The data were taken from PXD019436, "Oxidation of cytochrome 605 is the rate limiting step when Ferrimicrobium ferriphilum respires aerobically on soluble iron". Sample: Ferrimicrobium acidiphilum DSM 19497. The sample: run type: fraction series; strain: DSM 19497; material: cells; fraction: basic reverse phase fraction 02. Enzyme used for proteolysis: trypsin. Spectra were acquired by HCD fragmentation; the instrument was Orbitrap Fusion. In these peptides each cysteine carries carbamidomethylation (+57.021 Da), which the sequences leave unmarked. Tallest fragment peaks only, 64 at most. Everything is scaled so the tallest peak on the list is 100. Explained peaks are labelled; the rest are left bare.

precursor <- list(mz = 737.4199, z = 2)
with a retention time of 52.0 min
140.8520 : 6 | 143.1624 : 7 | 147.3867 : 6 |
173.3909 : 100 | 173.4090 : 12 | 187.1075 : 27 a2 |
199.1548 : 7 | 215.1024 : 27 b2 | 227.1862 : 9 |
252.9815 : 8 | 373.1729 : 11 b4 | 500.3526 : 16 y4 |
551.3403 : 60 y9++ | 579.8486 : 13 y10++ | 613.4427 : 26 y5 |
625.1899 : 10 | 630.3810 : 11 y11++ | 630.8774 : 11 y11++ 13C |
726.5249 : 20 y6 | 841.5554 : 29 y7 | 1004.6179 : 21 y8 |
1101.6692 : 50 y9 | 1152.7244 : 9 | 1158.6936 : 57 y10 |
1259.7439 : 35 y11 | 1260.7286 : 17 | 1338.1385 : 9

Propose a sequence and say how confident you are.
DVTGPYDIIVLLR
Certainty: firm
Alternative assignments: -

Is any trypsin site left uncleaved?
The peptide contains none.